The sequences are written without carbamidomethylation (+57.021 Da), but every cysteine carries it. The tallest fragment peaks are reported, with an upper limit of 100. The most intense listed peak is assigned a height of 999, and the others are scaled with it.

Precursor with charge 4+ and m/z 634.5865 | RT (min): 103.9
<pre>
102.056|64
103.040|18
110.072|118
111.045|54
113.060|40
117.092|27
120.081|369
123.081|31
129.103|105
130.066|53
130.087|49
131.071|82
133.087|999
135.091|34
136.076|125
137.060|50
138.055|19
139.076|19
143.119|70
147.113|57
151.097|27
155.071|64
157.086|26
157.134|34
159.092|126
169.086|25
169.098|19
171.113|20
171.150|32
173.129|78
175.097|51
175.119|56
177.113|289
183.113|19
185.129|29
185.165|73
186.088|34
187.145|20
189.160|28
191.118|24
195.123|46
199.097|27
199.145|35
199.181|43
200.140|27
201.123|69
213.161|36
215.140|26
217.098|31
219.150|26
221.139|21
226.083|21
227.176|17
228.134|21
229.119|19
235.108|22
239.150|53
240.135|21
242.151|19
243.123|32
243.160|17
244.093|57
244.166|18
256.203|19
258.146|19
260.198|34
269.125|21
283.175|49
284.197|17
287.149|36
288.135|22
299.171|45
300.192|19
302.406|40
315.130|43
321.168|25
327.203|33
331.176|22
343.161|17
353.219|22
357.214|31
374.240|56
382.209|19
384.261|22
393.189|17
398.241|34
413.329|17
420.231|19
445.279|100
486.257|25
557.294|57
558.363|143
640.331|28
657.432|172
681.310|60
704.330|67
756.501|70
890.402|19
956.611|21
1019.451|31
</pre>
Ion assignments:
y(1): 147.113
y(2): 260.198
y(3): 374.240
y(4): 445.279
y(5): 558.363
y(6): 657.432
y(7): 756.501
y(9): 956.611
b(2): 258.146
b(4): 486.257
b(5): 557.294
b(6): 704.330
b(7): 890.402
b(8): 1019.451
b(11)²⁺: 681.310
y(1)-H2O: 129.103
y(1)-NH3: 130.087
y(3)-NH3: 357.214
b(2)-H2O: 240.135
b(6)-CH4SO: 640.331
int(VLA): 284.197
int(LAN): 299.171
int(SLV): 300.192
int(NEA): 315.130
int(EVN): 343.161
int(VLAN): 398.241
Imm-E: 102.056
Imm-F: 120.081
Imm-W: 159.092
ID: KEDIAM[Oxidation]WEVNEAFSLVVLANIK (prob. 0.99)
Mods: oxidation on M6
Monoisotopic mass: 2534.3091 Da
Precursor mass error: +3.1 ppm
Cleavages seen: 15 of 21
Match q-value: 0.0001
Order taken from the database: K1-E2, D3-I4, V9-E11, A12-F13, S14-L15

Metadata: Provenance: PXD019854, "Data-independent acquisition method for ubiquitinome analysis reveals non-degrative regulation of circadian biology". Source species: Homo sapiens. Lysis in SDC buffer, reduction/alkylation, trypsin/LysC digestion; basic reversed-phase fractionation into 96 fractions concatenated into pools; K-ε-GG antibody diGly enrichment; nanoLC (50 cm C18) on Q Exactive HF-X, DDA Top12 HCD for library. Sample conditions: strain: U2OS; material: cells; treatment: MG132 (proteasome inhibitor); dose: 10 µM; time: 4 h; medium: DMEM with 10% fetal bovine serum; extract: diGly (K-ε-GG) antibody enrichment; fraction: pool P1. The sample was digested using trypsin. Fragmentation was done with HCD.